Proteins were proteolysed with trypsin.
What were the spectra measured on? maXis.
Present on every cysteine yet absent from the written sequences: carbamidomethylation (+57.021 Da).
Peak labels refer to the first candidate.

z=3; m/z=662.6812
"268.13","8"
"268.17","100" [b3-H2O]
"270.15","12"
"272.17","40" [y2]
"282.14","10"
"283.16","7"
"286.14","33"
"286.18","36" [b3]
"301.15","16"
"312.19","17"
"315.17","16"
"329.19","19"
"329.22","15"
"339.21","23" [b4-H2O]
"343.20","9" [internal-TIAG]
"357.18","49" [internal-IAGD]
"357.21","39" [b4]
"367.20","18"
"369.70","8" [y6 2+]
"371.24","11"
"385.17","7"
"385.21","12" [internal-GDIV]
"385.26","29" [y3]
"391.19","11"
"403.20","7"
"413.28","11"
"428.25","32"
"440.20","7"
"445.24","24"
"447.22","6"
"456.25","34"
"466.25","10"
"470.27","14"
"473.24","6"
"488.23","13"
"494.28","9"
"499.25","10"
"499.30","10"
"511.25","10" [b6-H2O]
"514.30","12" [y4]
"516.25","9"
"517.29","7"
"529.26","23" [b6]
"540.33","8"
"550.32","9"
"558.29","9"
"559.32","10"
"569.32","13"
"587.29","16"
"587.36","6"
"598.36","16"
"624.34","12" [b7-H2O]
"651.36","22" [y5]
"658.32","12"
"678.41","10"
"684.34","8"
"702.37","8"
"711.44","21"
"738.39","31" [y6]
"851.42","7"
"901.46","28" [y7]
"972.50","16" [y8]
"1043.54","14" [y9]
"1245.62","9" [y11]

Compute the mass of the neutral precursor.
Multiplying (m/z − 1.00728) by 3 gives a neutral mass of 1985.022 Da.

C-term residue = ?
The residue is arginine (R).

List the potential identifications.
ATIAGDIVMAAAYSHELPR
Assignment confidence: 99%
Other candidates: -

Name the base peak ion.
m/z 268.17 is labelled b3-H2O, which refers to the first 3 residues (ATI), charge 1+ after loss of water.

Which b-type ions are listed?
b3, b4 and b6.